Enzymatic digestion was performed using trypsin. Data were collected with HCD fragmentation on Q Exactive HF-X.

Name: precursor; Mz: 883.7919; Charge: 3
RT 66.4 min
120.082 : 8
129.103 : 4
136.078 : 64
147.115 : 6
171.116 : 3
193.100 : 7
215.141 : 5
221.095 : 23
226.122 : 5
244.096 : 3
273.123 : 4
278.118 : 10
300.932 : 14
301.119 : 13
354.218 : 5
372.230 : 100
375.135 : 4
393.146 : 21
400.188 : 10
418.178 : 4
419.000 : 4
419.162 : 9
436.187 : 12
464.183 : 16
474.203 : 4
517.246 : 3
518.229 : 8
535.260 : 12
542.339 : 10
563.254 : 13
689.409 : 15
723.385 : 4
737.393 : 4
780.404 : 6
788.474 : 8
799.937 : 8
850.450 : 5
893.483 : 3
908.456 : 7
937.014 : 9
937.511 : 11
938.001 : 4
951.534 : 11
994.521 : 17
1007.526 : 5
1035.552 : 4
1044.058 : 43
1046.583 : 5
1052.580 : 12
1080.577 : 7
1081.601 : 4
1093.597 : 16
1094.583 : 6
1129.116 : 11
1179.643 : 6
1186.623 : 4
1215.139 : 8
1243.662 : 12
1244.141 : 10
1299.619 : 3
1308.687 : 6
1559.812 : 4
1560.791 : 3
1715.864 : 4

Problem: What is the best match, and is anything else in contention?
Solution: YGGDAVVDSLINHEVEYVFGIPGAK (0.99)

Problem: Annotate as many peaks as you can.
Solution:
147.115,y1+
372.230,y4+
542.339,y6+
689.409,y7+
788.474,y8+
951.534,y9+
1080.577,y10+
1179.643,y11+
1308.687,y12+
723.385,y13++
1559.812,y14+
780.404,y14++
893.483,y16++
937.014,y17++
994.521,y18++
1044.058,y19++
1093.597,y20++
1129.116,y21++
1186.623,y22++
1215.139,y23++
1243.662,y24++
221.095,b2+
278.118,b3+
393.146,b4+
464.183,b5+
563.254,b6+
129.103,y1-H2O+
354.218,y4-H2O+
1035.552,y19-NH3++
375.135,b4-H2O+
193.100,a2+
436.187,a5+
535.260,a6+
171.116,internal-AV
226.122,internal-PGA
244.096,internal-GDA
301.119,internal-GGDA
120.082,Imm-F
136.078,Imm-Y
937.511,y17++ 13C

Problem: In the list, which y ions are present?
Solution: y1, y4, y6, y7, y8, y9, y10, y11, y12, y13, y14, y16, y17, y18, y19, y20, y21, y22, y23 and y24.

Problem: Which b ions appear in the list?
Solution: b2, b3, b4, b5 and b6.

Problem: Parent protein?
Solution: Acetolactate synthase AlsS (CKN69_12080, A0A5F0MCT4, Carnobacterium divergens), residues 7 to 31; number of other genes with the same peptide: 1.